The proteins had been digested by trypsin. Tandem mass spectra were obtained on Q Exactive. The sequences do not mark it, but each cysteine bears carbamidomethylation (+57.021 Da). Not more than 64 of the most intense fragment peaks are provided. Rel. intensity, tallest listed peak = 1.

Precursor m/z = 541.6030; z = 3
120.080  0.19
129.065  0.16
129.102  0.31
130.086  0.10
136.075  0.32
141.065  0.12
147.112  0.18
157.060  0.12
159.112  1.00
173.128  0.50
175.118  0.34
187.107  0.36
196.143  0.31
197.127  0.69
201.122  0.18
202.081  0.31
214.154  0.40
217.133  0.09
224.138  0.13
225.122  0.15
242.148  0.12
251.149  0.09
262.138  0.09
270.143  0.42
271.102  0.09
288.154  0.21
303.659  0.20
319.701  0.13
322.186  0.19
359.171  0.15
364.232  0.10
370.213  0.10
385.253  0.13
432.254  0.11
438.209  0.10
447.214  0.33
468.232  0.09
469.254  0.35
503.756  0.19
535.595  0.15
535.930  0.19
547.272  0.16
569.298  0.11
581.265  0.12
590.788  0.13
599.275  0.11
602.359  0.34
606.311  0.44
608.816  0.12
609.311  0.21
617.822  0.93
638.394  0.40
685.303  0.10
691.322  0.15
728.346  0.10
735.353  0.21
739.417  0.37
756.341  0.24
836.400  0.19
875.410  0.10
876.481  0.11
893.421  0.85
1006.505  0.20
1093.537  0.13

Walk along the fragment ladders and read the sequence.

The precursor ion at m/z 541.6030 carries charge 3+, so its neutral mass is 1621.787 Da.

y series | from C-terminus | start H2O + H+ (19.018):
y1 175.118: +156.100 = R
y2 322.186: +147.068 = F
y3 469.254: +147.068 = F
y4 606.311: +137.057 = H
y5 735.353: +129.042 = E
y6 836.400: +101.047 = T
y7 893.421: +57.021 = G
y8 1006.505: +113.084 = L/I
y9 1093.537: +87.032 = S
Final y -> MH+: 529.26 = a gap that this step does not resolve

So far the sequence reads (529.26 Da)SLGTEHFFR, with masses in place of the unread parts. Read L as L or I.

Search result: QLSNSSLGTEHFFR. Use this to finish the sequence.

- QLSNS: calculated 529.250, observed 529.26
Whole peptide: calculated 1621.785 Da, measured 1621.787.

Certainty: 99%
Peak annotations:
immonium F 120.080
y_1 175.118
a_2 214.154
b_2-H2O 224.138
b_2-NH3 225.122
b_2 242.148
y_4 2+ 303.659
y_2 322.186
y_5-H2O 2+ 359.171
y_7-H2O 2+ 438.209
y_7 2+ 447.214
y_3 469.254
y_8 2+ 503.756
prec-H2O 3+ 535.595
prec-H2O 3+ 13C 535.930
y_9 2+ 547.272
y_10 2+ 590.788
b_6-H2O 599.275
y_4 606.311
y_12 2+ 691.322
y_5 735.353
y_6 836.400
y_7-H2O 875.410
y_7 893.421
y_8 1006.505
y_9 1093.537
Probably co-isolated: SVTVPFNHHGISIGR (3+, m/z 540.96): b_2 187.107, b_3 288.154, y_4 432.254, y_6 602.359, y_7 739.417, y_8 876.481